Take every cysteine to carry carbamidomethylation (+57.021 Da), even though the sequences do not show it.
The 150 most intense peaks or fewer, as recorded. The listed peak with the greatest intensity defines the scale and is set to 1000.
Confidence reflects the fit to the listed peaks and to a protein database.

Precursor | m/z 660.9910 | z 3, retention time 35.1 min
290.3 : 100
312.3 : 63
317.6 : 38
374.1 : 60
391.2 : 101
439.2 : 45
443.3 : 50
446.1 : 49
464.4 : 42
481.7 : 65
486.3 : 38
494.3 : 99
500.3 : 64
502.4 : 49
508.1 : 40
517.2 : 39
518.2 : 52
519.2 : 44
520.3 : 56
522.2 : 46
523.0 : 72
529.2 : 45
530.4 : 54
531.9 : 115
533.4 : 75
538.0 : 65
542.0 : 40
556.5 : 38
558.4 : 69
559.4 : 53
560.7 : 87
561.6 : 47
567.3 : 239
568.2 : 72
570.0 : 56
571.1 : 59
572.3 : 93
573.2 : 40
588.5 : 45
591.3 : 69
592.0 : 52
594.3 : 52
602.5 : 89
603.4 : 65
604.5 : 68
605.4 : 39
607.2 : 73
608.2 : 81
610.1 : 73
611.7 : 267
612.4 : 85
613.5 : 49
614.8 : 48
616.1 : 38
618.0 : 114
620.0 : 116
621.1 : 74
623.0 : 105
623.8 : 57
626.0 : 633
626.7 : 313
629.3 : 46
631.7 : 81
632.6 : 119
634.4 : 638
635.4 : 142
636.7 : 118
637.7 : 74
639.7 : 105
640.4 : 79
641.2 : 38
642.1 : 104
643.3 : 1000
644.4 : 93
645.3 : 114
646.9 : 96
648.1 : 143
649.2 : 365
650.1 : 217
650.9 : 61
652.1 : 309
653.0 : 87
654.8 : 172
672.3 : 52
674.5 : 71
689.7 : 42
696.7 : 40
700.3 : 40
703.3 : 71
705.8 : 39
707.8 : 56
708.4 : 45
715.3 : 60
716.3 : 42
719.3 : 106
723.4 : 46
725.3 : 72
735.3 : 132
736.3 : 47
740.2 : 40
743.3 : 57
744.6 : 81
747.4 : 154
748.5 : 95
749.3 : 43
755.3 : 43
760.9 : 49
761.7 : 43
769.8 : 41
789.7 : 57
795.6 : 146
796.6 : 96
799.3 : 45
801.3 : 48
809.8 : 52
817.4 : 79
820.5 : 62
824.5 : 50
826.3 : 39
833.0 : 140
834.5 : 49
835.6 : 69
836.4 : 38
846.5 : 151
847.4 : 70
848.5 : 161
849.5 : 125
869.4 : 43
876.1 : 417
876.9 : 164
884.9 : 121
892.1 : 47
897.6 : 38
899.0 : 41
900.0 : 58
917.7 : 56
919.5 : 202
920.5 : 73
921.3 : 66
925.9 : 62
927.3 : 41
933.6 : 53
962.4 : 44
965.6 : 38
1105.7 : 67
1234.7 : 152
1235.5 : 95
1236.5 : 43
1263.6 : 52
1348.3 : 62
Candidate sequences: {"VLVMEYIAGEEIDQTDR": "secure, 99%"}
PTMs: none
Chemical formula: C85H137N21O31S
Theoretical neutral mass: 1979.9510 Da
Error: +0.1 ppm
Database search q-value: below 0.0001
Organism: Eubacterium limosum
Stretches of unproven order: V1-L2, G9-E11, D13-Q14, D16-R17
Peak annotations: b3 at 312.3 | y3 at 391.2 | b4 at 443.3 | y8-H2O++ at 494.3 | y9++ at 531.9 | y10++ at 567.3 | b5 at 572.3 | b5 M+1 at 573.2 | b11++ at 618.0 | y5 at 634.4 | y5 M+1 at 635.4 | b6 at 735.3 | b6 M+1 at 736.3 | y6 at 747.4 | y6 M+1 at 748.5 | b15++ at 846.5 | b7 at 848.5 | y15-H2O++ at 876.1 | y15++ at 884.9 | b8 at 919.5 | b8 M+1 at 920.5 | b11 at 1234.7 | b11 M+1 at 1235.5

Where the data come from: Sampled organism(s): Eubacterium limosum. Sample conditions: strain: ATCC 8486; genome: CP019962.1; material: cells; treatment: gamma-butyrobetaine as growth substrate; dose: 50 mM; medium: defined anaerobic low salt medium. Proteins were cut into peptides with trypsin. Analysis was carried out on Orbitrap Fusion. Fragments were measured at unit resolution, so match them within 0.5 m/z.